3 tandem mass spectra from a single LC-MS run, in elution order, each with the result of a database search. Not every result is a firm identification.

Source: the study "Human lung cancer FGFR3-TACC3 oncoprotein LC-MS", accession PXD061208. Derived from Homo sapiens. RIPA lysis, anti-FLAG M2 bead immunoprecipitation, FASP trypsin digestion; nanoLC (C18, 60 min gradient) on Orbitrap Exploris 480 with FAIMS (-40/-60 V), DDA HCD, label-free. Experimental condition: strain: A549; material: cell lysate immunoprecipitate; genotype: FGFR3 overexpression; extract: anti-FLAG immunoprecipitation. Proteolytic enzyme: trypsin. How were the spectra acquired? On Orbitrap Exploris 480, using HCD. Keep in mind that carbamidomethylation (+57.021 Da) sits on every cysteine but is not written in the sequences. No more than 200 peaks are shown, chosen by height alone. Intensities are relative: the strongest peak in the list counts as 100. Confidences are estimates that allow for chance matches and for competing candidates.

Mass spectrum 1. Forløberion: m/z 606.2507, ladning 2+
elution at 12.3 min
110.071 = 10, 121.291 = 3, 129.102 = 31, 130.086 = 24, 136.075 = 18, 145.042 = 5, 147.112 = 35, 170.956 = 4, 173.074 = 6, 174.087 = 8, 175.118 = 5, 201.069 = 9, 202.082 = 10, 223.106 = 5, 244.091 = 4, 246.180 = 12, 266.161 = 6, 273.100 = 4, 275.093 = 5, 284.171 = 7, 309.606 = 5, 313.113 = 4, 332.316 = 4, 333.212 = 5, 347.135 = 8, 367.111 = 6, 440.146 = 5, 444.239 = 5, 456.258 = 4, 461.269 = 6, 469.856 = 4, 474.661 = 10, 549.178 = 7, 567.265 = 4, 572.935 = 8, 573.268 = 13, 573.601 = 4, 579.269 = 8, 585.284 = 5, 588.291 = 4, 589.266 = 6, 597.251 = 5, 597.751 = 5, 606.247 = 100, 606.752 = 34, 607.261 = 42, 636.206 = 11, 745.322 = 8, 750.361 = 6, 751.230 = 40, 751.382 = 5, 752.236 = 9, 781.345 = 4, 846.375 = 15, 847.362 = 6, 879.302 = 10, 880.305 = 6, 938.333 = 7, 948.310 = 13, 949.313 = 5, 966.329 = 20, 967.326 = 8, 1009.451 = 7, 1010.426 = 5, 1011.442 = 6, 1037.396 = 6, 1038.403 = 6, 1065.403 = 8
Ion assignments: no ion series assigned
ID: unknown

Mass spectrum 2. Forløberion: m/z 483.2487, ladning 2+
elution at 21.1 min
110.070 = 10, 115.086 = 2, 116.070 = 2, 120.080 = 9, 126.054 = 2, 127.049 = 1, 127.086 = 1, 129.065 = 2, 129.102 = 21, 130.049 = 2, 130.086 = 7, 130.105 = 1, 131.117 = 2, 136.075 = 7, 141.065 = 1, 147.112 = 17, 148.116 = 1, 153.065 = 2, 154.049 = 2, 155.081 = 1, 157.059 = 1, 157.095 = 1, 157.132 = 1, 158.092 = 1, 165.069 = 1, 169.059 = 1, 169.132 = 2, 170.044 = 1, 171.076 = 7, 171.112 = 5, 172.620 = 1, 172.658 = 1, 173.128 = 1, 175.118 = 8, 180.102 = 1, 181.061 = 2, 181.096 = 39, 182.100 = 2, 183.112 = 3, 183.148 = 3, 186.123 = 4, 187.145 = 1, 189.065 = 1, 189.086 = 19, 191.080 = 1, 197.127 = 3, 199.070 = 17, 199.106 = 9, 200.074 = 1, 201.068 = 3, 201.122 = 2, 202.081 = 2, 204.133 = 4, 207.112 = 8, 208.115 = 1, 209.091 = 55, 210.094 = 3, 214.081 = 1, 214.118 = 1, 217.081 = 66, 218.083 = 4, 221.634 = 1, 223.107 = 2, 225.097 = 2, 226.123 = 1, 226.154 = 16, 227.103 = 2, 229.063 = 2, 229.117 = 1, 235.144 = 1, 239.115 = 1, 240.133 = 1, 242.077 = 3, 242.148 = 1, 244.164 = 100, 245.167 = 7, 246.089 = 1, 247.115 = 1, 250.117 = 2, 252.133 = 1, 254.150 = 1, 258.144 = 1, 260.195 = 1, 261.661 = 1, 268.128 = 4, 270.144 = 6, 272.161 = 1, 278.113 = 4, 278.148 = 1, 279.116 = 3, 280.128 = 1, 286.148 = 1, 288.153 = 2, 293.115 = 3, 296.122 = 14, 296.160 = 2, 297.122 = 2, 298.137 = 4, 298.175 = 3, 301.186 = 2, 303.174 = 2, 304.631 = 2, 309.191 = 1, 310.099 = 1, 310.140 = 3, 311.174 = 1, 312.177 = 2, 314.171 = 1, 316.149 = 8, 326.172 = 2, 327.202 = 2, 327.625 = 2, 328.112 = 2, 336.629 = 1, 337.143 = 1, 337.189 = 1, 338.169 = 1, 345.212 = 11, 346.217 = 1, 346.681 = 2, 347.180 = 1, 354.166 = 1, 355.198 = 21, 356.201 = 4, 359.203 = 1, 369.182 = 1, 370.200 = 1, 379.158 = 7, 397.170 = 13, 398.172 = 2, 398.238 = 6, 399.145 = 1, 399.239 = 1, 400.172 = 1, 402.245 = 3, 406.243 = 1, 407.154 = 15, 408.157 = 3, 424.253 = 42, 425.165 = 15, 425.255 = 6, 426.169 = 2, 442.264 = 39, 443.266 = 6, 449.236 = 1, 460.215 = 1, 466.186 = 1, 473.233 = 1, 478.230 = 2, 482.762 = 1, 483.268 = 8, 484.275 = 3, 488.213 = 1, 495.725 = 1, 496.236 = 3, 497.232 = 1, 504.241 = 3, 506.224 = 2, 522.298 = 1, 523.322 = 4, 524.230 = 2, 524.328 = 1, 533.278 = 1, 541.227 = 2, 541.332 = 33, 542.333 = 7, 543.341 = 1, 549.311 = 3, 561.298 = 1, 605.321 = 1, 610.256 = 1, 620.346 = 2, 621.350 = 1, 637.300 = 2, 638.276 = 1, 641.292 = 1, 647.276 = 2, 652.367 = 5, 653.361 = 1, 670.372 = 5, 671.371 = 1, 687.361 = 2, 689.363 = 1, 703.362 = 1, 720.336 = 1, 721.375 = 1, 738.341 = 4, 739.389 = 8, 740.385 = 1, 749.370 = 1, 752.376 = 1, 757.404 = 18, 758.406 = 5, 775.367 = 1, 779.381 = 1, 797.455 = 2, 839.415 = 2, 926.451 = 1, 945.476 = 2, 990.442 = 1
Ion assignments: 147.112 y(1), 244.164 y(2), 345.212 y(3), 442.264 y(4), 221.634 y(4)(2+), 541.332 y(5), 670.372 y(6), 757.404 y(7), 209.091 b(2), 296.122 b(3), 425.165 b(4), 524.230 b(5), 129.102 y(1)-H2O, 130.086 y(1)-NH3, 226.154 y(2)-H2O, 327.202 y(3)-H2O, 424.253 y(4)-H2O, 523.322 y(5)-H2O, 652.367 y(6)-H2O, 739.389 y(7)-H2O, 370.200 y(7)-H2O(2+), 191.080 b(2)-H2O, 278.113 b(3)-H2O, 407.154 b(4)-H2O, 506.224 b(5)-H2O, 181.096 a(2), 268.128 a(3), 397.170 a(4), 496.236 a(5), 169.132 internal VP-CO, 171.112 internal PT-CO, 189.086 internal SE-CO, 197.127 internal VP, 199.070 internal SE-H2O, 199.106 internal PT, 201.122 internal EV-CO, 217.081 internal SE, 229.117 internal EV, 278.148 internal PTP-H2O, 296.160 internal PTP, 298.137 internal SEV-H2O, 298.175 internal VPT, 316.149 internal SEV, 326.172 internal EVP, 130.105 y(1)-H2O 13C, 148.116 y(1) 13C, 182.100 a(2) 13C, 200.074 internal SE-H2O 13C, 210.094 b(2) 13C, 218.083 internal SE 13C, 245.167 y(2) 13C, 346.217 y(3) 13C, 398.172 a(4) 13C, 408.157 b(4)-H2O 13C, 425.255 y(4)-H2O 13C, 426.169 b(4) 13C, 443.266 y(4) 13C, 524.328 y(5)-H2O 13C, 542.333 y(5) 13C, 543.341 y(5) 13C2, 671.371 y(6) 13C, 758.406 y(7) 13C
ID: E(-18.01)PSEVPTPK (50%) / EPS(-18.01)EVPTPK (40%)
Localization is not certain.
Protein's organism: Homo sapiens

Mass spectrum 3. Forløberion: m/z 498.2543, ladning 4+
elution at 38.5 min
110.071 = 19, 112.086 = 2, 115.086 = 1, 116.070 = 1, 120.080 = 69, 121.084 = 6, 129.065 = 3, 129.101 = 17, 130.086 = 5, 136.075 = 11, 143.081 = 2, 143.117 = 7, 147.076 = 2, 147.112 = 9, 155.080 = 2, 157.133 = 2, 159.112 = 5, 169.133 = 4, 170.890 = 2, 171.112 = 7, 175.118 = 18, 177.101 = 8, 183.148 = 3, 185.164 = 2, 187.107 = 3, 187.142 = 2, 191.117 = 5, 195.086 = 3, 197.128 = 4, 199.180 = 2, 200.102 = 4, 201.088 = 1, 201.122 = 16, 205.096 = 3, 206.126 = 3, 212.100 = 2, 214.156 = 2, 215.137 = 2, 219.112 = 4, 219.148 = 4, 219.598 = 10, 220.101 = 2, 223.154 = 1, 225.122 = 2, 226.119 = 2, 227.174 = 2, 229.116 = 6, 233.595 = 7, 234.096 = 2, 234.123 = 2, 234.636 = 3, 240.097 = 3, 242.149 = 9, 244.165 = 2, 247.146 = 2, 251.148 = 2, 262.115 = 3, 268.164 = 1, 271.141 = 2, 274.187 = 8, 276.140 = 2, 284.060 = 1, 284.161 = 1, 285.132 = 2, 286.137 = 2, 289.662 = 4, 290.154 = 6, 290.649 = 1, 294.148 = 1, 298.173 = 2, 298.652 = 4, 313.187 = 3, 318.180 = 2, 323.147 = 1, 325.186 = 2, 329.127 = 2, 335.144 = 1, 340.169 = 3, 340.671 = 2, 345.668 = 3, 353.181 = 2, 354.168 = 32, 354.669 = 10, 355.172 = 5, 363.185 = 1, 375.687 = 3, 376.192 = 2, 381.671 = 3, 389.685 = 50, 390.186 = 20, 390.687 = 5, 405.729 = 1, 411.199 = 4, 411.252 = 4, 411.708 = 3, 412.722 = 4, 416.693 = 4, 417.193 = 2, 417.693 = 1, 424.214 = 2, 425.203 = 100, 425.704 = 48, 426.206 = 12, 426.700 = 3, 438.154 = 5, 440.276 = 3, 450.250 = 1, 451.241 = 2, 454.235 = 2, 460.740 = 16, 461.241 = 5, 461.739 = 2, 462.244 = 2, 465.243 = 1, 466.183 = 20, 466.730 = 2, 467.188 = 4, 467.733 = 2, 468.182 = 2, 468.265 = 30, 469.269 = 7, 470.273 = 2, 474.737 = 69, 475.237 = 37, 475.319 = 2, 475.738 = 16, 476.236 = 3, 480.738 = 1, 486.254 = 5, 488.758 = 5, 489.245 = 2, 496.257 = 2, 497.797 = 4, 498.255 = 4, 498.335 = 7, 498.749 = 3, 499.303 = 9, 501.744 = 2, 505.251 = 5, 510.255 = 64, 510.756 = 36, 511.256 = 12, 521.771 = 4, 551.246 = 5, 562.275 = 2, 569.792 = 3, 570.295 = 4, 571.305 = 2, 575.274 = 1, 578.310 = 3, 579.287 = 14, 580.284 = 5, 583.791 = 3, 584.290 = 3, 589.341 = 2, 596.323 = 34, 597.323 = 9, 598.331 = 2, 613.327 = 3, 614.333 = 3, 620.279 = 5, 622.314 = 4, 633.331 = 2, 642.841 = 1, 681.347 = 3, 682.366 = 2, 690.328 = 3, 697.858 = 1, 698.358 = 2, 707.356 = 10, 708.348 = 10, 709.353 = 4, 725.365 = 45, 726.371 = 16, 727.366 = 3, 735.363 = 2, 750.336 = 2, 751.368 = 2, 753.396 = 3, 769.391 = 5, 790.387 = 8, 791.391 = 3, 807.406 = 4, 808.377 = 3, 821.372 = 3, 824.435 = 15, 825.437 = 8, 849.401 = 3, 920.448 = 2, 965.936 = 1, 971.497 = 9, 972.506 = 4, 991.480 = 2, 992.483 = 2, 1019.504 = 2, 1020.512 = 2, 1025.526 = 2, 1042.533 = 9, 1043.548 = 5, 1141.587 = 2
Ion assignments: no ion series assigned
ID: unidentified